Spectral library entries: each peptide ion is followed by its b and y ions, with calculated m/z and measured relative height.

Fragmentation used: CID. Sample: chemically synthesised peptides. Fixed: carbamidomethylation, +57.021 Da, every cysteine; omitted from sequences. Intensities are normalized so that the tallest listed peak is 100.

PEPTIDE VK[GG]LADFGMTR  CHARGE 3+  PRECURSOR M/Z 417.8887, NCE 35
```
175.119 : 5.0 "y1",
204.107 : 10.0 "y3^2+",
232.618 : 12.0 "y4^2+",
263.671 : 1.0 "b4^2+",
276.167 : 61.0 "y2",
306.152 : 47.0 "y5^2+",
321.184 : 12.0 "b5^2+",
342.214 : 5.0 "b2",
363.666 : 6.0 "y6^2+",
394.719 : 84.0 "b6^2+",
399.184 : 10.0 "y7^2+",
407.207 : 53.0 "y3",
423.229 : 8.0 "b7^2+",
455.298 : 2.0 "b3",
455.726 : 9.0 "y8^2+",
464.229 : 100.0 "y4",
488.750 : 14.0 "b8^2+",
526.335 : 7.0 "b4",
539.273 : 4.0 "b9^2+",
576.795 : 1.0 "y9^2+",
611.297 : 7.0 "y5",
641.362 : 40.0 "b5",
726.324 : 1.0 "y6",
788.430 : 10.0 "b6",
845.452 : 6.0 "b7"
```

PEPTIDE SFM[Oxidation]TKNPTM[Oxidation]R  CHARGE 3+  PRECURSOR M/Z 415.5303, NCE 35
```
161.581 : 1.0 "y2^2+",
175.119 : 5.0 "y1",
235.108 : 12.0 "b2",
260.631 : 26.0 "y4^2+",
306.147 : 2.0 "b5^2+",
317.652 : 5.0 "y5^2+",
322.154 : 6.0 "y2",
363.168 : 77.0 "b6^2+",
382.143 : 16.0 "b3",
423.202 : 7.0 "y3",
432.224 : 10.0 "y7^2+",
462.218 : 1.0 "b8^2+",
483.191 : 7.0 "b4",
505.742 : 34.0 "y8^2+",
520.255 : 100.0 "y4",
535.736 : 2.0 "b9^2+",
579.276 : 3.0 "y9^2+",
611.286 : 2.0 "b5",
725.329 : 7.0 "b6"
```

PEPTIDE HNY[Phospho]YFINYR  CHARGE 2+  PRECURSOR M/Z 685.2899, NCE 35
```
252.109 : 28.0 "b2",
283.158 : 4.0 "y4^2+",
329.605 : 4.0 "b4^2+",
338.182 : 20.0 "y2",
356.692 : 14.0 "y5^2+",
438.224 : 3.0 "y6^2+",
452.225 : 45.0 "y3",
495.139 : 10.0 "b3",
516.702 : 5.0 "b7^2+",
559.739 : 6.0 "y7^2+",
565.309 : 32.0 "y4",
598.234 : 7.0 "b8^2+",
616.760 : 20.0 "y8^2+",
658.202 : 28.0 "b4",
712.378 : 37.0 "y5",
805.271 : 14.0 "b5",
875.441 : 31.0 "y6",
918.355 : 32.0 "b6",
1032.397 : 18.0 "b7",
1118.471 : 100.0 "y7",
1195.461 : 12.0 "b8",
1232.514 : 87.0 "y8"
```

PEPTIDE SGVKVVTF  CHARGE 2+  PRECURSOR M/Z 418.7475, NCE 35
```
145.061 : 3.0 "b2",
166.086 : 55.0 "y1",
244.129 : 6.0 "b3",
267.134 : 44.0 "y2",
336.208 : 9.0 "b7^2+",
346.721 : 4.0 "y6^2+",
366.202 : 5.0 "y3",
372.224 : 2.0 "b4",
465.271 : 3.0 "y4",
471.293 : 5.0 "b5",
570.361 : 51.0 "b6",
593.366 : 20.0 "y5",
671.409 : 100.0 "b7",
692.434 : 8.0 "y6"
```

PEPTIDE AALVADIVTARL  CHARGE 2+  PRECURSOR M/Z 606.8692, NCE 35
```
256.166 : 3.0 "b3",
288.203 : 3.0 "y2",
355.234 : 4.0 "b4",
359.240 : 6.0 "y3",
426.271 : 3.0 "b5",
460.288 : 9.0 "y4",
535.832 : 3.0 "y10^2+",
541.298 : 100.0 "b6",
559.356 : 7.0 "y5",
571.351 : 5.0 "y11^2+",
654.382 : 6.0 "b7",
672.440 : 2.0 "y6",
753.451 : 8.0 "b8",
787.467 : 5.0 "y7",
854.498 : 7.0 "b9",
858.504 : 10.0 "y8",
925.535 : 2.0 "b10",
957.573 : 3.0 "y9"
```

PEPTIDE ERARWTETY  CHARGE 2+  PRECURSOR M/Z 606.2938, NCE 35
```
182.081 : 4.1 "y1",
257.148 : 2.1 "b4^2+",
283.129 : 10.3 "y2",
286.151 : 4.1 "b2",
350.188 : 2.1 "b5^2+",
357.188 : 1.0 "b3",
400.712 : 6.2 "b6^2+",
412.171 : 2.1 "y3",
465.233 : 30.9 "b7^2+",
513.219 : 7.2 "y4",
515.757 : 30.9 "b8^2+",
541.773 : 100.0 "y8^2+",
699.298 : 2.1 "y5",
855.400 : 2.1 "y6",
926.437 : 11.3 "y7"
```

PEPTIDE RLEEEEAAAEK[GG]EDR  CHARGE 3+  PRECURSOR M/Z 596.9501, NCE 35
```
175.119 : 8.0 "y1",
270.192 : 5.0 "b2",
290.146 : 36.0 "y2",
329.164 : 7.0 "b5^2+",
331.167 : 14.0 "y4^2+",
393.685 : 17.0 "b6^2+",
395.688 : 16.0 "y5^2+",
399.235 : 14.0 "b3",
419.188 : 53.0 "y3",
429.204 : 56.0 "b7^2+",
431.207 : 75.0 "y6^2+",
464.722 : 56.0 "b8^2+",
466.725 : 50.0 "y7^2+",
500.241 : 21.0 "b9^2+",
502.244 : 33.0 "y8^2+",
528.278 : 19.0 "b4",
564.762 : 5.0 "b10^2+",
566.765 : 6.0 "y9^2+",
631.286 : 2.0 "y10^2+",
657.320 : 33.0 "b5",
661.326 : 92.0 "y4",
685.831 : 7.0 "b11^2+",
695.808 : 2.0 "y11^2+",
750.352 : 11.0 "b12^2+",
760.329 : 2.0 "y12^2+",
786.363 : 92.0 "b6",
790.369 : 100.0 "y5",
807.866 : 33.0 "b13^2+",
816.871 : 2.0 "y13^2+",
857.400 : 98.0 "b7",
861.406 : 95.0 "y6",
928.437 : 90.0 "b8",
932.443 : 33.0 "y7",
999.474 : 38.0 "b9",
1003.480 : 8.0 "y8",
1128.517 : 19.0 "b10"
```

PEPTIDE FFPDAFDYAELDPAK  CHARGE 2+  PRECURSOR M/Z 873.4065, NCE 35
```
295.144 : 1.0 "b2",
315.203 : 4.0 "y3",
430.230 : 2.0 "y4",
543.314 : 1.0 "y5",
578.261 : 1.0 "b5",
672.356 : 2.0 "y6",
725.329 : 2.0 "b6",
726.338 : 100.0 "y13^2+",
743.393 : 3.0 "y7",
799.872 : 2.0 "y14^2+",
906.457 : 4.0 "y8",
1021.484 : 5.0 "y9",
1168.552 : 5.0 "y10",
1239.589 : 2.0 "y11",
1316.583 : 1.0 "b11",
1431.610 : 2.0 "b12",
1451.669 : 7.0 "y13"
```

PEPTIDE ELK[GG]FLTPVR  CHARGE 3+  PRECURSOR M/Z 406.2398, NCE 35
```
175.119 : 1.0 "y1",
186.124 : 25.0 "y3^2+",
236.648 : 22.0 "y4^2+",
243.134 : 2.0 "b2",
274.187 : 4.0 "y2",
293.190 : 9.0 "y5^2+",
316.674 : 2.0 "b4^2+",
366.724 : 2.0 "y6^2+",
371.240 : 100.0 "y3",
373.216 : 21.0 "b5^2+",
423.740 : 17.0 "b6^2+",
472.288 : 58.0 "y4",
485.272 : 1.0 "b3",
487.793 : 8.0 "y7^2+",
585.372 : 5.0 "y5",
632.340 : 6.0 "b4",
745.424 : 10.0 "b5",
846.472 : 2.0 "b6"
```

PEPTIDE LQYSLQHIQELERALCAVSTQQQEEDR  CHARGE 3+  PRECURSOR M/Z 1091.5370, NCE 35
```
405.213 : 2.0 "b3",
419.188 : 3.0 "y3",
492.245 : 2.0 "b4",
548.231 : 5.0 "y4",
605.329 : 9.0 "b5",
645.800 : 1.0 "y11^2+",
676.290 : 7.0 "y5",
677.362 : 1.0 "b11^2+",
725.815 : 2.0 "y12^2+",
733.388 : 3.0 "b6",
782.357 : 2.0 "y13^2+",
804.348 : 10.0 "y6",
817.876 : 2.0 "y14^2+",
819.934 : 12.0 "b13^2+",
855.452 : 28.0 "b14^2+",
870.447 : 13.0 "b7",
895.926 : 23.0 "y15^2+",
911.994 : 39.0 "b15^2+",
932.407 : 8.0 "y7",
960.447 : 12.0 "y16^2+",
983.531 : 17.0 "b8",
992.009 : 27.0 "b16^2+",
1016.989 : 20.0 "y17^2+",
1027.528 : 55.0 "b17^2+",
1033.454 : 20.0 "y8",
1077.062 : 61.0 "b18^2+",
1081.511 : 6.0 "y18^2+",
1111.589 : 10.0 "b9",
1120.487 : 91.0 "y9",
1145.540 : 34.0 "y19^2+",
1171.102 : 4.0 "b20^2+",
1202.082 : 44.0 "y20^2+",
1219.555 : 22.0 "y10",
1235.131 : 14.0 "b21^2+",
1240.632 : 7.0 "b10",
1270.612 : 100.0 "y21^2+",
1290.592 : 20.0 "y11",
1299.161 : 5.0 "b22^2+",
1334.641 : 37.0 "y22^2+",
1353.716 : 4.0 "b11",
1363.190 : 8.0 "b23^2+",
1391.183 : 26.0 "y23^2+",
1427.711 : 10.0 "b24^2+",
1434.699 : 46.0 "y24^2+",
1450.623 : 26.0 "y12",
1482.759 : 8.0 "b12",
1492.233 : 12.0 "b25^2+",
1516.231 : 81.0 "y25^2+",
1549.746 : 30.0 "b26^2+",
1563.707 : 4.0 "y13",
1580.260 : 1.0 "y26^2+",
1634.744 : 2.0 "y14",
1709.897 : 1.0 "b14",
1822.981 : 2.0 "b15"
```